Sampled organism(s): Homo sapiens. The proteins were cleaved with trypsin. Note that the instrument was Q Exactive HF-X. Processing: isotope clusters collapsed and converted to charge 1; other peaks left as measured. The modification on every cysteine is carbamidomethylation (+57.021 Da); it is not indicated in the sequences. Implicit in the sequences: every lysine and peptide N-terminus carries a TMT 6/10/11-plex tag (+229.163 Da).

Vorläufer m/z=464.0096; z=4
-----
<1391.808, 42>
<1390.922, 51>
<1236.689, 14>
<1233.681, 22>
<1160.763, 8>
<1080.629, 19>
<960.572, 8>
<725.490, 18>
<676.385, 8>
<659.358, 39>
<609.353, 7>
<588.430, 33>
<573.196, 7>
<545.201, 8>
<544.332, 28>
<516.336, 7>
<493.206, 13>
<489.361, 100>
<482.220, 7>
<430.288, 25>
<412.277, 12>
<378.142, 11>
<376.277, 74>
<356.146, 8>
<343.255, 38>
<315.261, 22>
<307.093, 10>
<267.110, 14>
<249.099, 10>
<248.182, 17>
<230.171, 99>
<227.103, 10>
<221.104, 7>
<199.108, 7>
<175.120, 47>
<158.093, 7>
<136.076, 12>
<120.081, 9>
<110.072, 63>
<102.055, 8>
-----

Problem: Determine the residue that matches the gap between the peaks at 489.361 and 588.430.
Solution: The residue matching the gap of 99.069 is valine (V), residue mass 99.068.

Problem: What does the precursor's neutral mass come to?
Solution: 1852.009 Da, obtained as 4 × (m/z − 1.00728).

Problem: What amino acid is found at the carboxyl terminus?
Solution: Residue: lysine (K).

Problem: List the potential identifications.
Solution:
#1 ISNDNPEEHVLK	99%

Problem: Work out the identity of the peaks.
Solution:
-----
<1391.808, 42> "n/a"
<1390.922, 51> "n/a"
<1236.689, 14> "n/a"
<1233.681, 22> "n/a"
<1160.763, 8> "n/a"
<1080.629, 19> "y7"
<960.572, 8> "n/a"
<725.490, 18> "y4"
<676.385, 8> "n/a"
<659.358, 39> "b4"
<609.353, 7> "n/a"
<588.430, 33> "y3"
<573.196, 7> "n/a"
<545.201, 8> "n/a"
<544.332, 28> "b3"
<516.336, 7> "a3"
<493.206, 13> "internal PEEH"
<489.361, 100> "y2"
<482.220, 7> "n/a"
<430.288, 25> "b2"
<412.277, 12> "b2-H2O"
<378.142, 11> "n/a"
<376.277, 74> "y1"
<356.146, 8> "internal PEE"
<343.255, 38> "b1"
<315.261, 22> "a1"
<307.093, 10> "n/a"
<267.110, 14> "internal EH"
<249.099, 10> "internal EH-H2O"
<248.182, 17> "n/a"
<230.171, 99> "whole tag"
<227.103, 10> "internal PE"
<221.104, 7> "n/a"
<199.108, 7> "internal PE-CO"
<175.120, 47> "n/a"
<158.093, 7> "n/a"
<136.076, 12> "n/a"
<120.081, 9> "n/a"
<110.072, 63> "immonium H"
<102.055, 8> "immonium E"
-----

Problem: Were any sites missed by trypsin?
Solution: None.

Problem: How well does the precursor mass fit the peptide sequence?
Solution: theoretical_mz=464.0097; error=-0.2 ppm.

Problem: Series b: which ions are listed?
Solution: b1, b2, b3 and b4.